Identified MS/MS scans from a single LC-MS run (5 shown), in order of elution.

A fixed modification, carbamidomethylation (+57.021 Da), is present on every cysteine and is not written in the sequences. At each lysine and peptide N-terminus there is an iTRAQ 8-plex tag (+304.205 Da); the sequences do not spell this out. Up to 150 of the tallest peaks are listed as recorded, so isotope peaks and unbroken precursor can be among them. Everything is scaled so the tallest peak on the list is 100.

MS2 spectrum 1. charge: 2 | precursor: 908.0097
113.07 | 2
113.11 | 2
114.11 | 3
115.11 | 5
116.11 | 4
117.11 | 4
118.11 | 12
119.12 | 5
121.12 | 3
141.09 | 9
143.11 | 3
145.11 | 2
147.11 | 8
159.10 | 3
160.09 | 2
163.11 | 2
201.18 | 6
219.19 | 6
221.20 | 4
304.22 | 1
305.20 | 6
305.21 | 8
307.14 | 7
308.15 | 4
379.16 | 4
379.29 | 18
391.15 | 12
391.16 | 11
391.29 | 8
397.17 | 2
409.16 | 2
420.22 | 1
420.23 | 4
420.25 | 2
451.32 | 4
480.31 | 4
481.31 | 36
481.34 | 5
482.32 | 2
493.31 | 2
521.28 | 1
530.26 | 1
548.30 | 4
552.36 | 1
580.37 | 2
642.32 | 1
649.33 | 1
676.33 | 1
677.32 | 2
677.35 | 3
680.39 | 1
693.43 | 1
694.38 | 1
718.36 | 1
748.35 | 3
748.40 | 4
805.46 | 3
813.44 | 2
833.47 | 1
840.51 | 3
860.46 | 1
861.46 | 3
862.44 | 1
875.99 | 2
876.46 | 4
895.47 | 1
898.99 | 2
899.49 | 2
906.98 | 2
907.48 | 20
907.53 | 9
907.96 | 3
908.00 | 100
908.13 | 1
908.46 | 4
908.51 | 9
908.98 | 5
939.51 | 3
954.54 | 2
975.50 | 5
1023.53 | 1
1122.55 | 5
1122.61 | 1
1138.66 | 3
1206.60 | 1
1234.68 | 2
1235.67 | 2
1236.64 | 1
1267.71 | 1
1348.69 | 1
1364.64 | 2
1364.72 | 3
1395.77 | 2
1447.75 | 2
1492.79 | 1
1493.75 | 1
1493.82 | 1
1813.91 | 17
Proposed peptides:
  DQEAINFLEK (highly likely, 90%)
Identified fragments:
451.32	y1
580.37	y2
840.51	y4
954.54	y5
1138.66	y7
1267.71	y8
1395.77	y9
420.23	b1
548.30	b2
677.35	b3
861.46	b5
975.50	b6
1122.55	b7
1235.67	b8
1364.72	b9
833.47	a5
898.99	prec-18(2+)
908.00	prec(2+)
113.11	reporter ion
114.11	reporter ion
115.11	reporter ion
116.11	reporter ion
117.11	reporter ion
118.11	reporter ion
119.12	reporter ion
121.12	reporter ion
899.49	prec-18(2+)+i

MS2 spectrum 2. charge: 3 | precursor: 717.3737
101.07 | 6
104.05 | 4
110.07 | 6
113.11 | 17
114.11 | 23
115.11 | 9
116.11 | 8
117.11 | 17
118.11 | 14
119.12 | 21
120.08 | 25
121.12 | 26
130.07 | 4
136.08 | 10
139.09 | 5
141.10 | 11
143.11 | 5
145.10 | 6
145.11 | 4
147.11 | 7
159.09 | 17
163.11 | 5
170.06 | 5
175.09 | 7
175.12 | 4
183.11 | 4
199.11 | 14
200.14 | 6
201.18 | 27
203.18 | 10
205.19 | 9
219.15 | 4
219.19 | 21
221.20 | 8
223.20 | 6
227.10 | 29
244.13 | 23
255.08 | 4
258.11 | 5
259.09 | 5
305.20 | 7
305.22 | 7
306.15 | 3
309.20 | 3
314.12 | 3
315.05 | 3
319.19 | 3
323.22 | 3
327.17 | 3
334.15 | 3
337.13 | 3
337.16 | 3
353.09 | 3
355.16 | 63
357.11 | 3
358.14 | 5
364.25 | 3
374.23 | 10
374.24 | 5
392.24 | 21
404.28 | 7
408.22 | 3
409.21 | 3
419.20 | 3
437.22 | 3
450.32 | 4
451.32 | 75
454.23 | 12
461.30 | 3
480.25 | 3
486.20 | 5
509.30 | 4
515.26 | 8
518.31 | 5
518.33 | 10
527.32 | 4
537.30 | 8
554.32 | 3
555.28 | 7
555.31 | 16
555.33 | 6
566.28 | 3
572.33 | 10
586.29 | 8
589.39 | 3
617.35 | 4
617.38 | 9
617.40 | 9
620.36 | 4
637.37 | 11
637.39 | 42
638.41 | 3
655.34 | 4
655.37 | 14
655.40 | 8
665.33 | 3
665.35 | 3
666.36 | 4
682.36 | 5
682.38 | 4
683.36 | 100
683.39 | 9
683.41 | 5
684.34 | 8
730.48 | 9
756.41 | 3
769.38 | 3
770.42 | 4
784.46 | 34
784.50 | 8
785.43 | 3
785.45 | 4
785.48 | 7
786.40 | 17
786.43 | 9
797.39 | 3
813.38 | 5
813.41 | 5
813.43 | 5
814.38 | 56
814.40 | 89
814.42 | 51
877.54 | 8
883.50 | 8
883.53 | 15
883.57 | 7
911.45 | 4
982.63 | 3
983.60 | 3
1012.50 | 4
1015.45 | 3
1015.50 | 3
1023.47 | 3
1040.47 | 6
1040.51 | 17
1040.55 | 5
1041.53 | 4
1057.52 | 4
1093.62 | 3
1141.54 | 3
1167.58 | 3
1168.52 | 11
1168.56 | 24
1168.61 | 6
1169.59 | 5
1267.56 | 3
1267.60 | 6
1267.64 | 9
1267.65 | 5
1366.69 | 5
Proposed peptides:
  SYQMPEQVVFWK (almost certain, 99%)
Identified fragments:
451.32	y1
637.39	y2
784.46	y3
883.53	y4
620.36	y7(2+)
392.24	b1
555.31	b2
683.36	b3
814.40	b4
911.45	b5
1040.51	b6
1168.56	b7
1267.64	b8
1366.69	b9
1093.62	y6-17
537.30	b2-18
665.35	b3-18
797.39	b4-17
1023.47	b6-17
364.25	a1
527.32	a2
655.37	a3
1012.50	a6
355.16	int. PEQ
358.14	int. MPE
454.23	int. PEQV
486.20	int. QMPE
104.05	imm(M)
136.08	imm(Y)
159.09	imm(W)
113.11	reporter ion
114.11	reporter ion
115.11	reporter ion
116.11	reporter ion
117.11	reporter ion
118.11	reporter ion
119.12	reporter ion
121.12	reporter ion

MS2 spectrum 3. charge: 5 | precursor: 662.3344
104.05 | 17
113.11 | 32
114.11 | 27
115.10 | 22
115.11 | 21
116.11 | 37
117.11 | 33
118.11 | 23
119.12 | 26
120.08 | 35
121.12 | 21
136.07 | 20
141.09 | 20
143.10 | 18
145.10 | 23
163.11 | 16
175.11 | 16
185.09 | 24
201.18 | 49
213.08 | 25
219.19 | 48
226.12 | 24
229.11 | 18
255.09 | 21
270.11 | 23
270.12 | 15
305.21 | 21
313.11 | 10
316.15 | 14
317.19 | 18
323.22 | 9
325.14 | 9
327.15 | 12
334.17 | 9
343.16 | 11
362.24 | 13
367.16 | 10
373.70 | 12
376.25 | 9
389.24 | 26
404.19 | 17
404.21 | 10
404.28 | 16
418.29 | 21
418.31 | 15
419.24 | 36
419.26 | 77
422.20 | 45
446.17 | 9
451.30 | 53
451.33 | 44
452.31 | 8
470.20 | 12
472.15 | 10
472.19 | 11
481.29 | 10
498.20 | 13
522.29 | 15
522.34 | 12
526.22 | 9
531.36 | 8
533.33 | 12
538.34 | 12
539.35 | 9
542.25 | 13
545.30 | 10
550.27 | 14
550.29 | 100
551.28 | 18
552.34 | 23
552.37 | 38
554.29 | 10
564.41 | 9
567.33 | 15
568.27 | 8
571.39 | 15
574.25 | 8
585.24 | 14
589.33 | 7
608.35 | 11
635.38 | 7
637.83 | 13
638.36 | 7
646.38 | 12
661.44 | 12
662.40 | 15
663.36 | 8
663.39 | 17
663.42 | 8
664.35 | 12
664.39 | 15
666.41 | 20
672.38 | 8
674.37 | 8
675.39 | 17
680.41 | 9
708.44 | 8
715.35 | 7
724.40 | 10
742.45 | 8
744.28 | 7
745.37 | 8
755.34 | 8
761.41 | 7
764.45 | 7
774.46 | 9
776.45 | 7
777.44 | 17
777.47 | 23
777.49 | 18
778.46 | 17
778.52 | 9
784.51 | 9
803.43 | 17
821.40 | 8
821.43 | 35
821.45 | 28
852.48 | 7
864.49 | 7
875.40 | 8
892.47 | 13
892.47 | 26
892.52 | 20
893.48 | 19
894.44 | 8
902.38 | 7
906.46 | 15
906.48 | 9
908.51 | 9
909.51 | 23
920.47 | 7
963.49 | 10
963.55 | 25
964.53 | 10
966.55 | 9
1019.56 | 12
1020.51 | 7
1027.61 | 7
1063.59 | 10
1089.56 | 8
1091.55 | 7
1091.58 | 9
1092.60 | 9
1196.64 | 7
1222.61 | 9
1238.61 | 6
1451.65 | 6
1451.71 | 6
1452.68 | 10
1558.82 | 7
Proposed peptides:
  NMITGAAQMDGGILVVSAPDGPMPQTK (highly likely, 90%)
Identified fragments:
451.33	y1
552.37	y2
680.41	y3
777.47	y4
389.24	y4(2+)
908.51	y5
637.83	y9(2+)
419.26	b1
550.29	b2
821.45	b5
892.47	b6
1091.58	b8
1222.61	b9
1451.71	b12
664.35	y10-18(2+)
803.43	b5-18
635.38	a3
864.49	a6
270.11	int. PDG
343.16	int. DGGI
446.17	int. AQMD
498.20	int. PDGPM
104.05	imm(M)
305.21	whole tag
113.11	reporter ion
114.11	reporter ion
115.10	reporter ion
115.11	reporter ion
116.11	reporter ion
117.11	reporter ion
118.11	reporter ion
119.12	reporter ion
121.12	reporter ion
893.48	b6+i

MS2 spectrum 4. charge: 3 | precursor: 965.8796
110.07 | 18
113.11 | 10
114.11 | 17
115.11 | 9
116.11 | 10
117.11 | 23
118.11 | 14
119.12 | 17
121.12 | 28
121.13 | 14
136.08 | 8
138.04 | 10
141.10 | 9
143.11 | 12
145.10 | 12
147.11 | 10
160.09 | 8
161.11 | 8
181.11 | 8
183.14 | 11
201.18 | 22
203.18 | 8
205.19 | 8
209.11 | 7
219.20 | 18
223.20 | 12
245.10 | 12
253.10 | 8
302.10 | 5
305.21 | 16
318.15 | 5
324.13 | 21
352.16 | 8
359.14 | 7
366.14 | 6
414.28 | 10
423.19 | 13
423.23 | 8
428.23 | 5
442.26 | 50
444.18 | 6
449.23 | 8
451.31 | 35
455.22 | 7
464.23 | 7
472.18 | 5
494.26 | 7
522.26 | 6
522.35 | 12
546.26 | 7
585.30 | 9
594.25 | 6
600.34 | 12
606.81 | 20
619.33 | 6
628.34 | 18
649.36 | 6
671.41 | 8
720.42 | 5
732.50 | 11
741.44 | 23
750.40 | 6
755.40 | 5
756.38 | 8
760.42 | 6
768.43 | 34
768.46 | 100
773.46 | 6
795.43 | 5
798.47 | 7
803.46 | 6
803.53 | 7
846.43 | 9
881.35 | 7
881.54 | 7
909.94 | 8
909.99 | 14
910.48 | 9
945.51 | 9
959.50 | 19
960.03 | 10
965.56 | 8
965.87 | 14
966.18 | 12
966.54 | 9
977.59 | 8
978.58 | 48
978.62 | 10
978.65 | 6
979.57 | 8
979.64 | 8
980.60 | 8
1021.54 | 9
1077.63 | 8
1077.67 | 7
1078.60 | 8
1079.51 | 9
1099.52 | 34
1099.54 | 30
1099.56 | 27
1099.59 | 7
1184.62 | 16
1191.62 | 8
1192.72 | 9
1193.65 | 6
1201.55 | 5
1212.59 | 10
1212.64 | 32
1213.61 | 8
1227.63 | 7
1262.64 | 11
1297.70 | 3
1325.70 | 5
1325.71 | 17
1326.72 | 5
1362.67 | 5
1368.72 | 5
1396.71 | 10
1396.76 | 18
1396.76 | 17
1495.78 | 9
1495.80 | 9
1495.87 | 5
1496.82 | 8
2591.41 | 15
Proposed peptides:
  HWIGGEDILAVAHDVPIPGYK (almost certain, 99%)
Identified fragments:
451.31	y1
671.41	y3
768.46	y4
881.54	y5
978.58	y6
1077.67	y7
442.26	b1
741.44	b3
1099.54	b7
1212.64	b8
606.81	b8(2+)
1325.71	b9
1396.76	b10
1495.80	b11
909.99	b14(2+)
959.50	b15(2+)
414.28	a1
965.87	prec(3+)
302.10	int. GED
324.13	int. AHD
110.07	imm(H)
136.08	imm(Y)
305.21	whole tag
113.11	reporter ion
114.11	reporter ion
115.11	reporter ion
116.11	reporter ion
117.11	reporter ion
118.11	reporter ion
119.12	reporter ion
121.12	reporter ion
910.48	b14(2+)+i
979.57	y6+i
1326.72	b9+i

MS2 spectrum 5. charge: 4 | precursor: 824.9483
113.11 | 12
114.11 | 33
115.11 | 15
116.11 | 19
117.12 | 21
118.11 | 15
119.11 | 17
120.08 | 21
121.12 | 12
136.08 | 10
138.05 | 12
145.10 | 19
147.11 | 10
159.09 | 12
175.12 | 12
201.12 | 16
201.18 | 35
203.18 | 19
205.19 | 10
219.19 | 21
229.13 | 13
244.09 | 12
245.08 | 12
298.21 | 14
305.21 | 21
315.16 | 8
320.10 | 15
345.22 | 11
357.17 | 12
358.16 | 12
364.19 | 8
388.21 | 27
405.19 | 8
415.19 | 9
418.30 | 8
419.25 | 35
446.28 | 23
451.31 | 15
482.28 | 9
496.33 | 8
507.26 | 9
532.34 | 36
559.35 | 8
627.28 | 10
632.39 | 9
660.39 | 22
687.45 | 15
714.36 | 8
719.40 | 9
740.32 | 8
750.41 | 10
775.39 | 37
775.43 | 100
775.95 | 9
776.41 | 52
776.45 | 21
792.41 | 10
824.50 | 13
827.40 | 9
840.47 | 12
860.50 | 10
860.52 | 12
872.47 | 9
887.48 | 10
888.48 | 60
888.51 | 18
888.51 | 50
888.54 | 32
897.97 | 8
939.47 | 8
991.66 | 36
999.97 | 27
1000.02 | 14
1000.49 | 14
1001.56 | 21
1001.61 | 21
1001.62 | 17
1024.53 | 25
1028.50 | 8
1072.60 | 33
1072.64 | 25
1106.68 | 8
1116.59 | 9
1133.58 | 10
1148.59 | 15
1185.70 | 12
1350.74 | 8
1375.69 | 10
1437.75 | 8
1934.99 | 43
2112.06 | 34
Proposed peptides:
  NLQDIIAILGM(ox)DELSEDDKLTVAR (almost certain, 99%)
Identified fragments:
175.12	y1
345.22	y3
446.28	y4
559.35	y5
991.66	y6
496.33	y6(2+)
1106.68	y7
1350.74	y9
719.40	y10(2+)
775.95	y11(2+)
840.47	y12(2+)
897.97	y13(2+)
1000.02	y15(2+)
2112.06	y16
1148.59	y18(2+)
419.25	b1
532.34	b2
660.39	b3
775.43	b4
888.51	b5
1001.61	b6
1072.64	b7
1185.70	b8
229.13	y2-17
1934.99	y15-64
358.16	int. DEL
792.41	int. EDDK
305.21	whole tag
113.11	reporter ion
114.11	reporter ion
115.11	reporter ion
116.11	reporter ion
117.12	reporter ion
118.11	reporter ion
119.11	reporter ion
121.12	reporter ion

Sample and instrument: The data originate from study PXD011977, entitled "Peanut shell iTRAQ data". Species of origin: Arachis hypogaea. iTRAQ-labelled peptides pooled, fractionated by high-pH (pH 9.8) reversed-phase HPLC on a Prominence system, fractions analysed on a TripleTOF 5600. Conditions of this sample: run type: fraction series; material: shell; extract: high-pH reversed-phase peptide fraction; itraq channels: mixed treatment conditions. The peptides result from digestion with trypsin. The data come from TripleTOF 5600.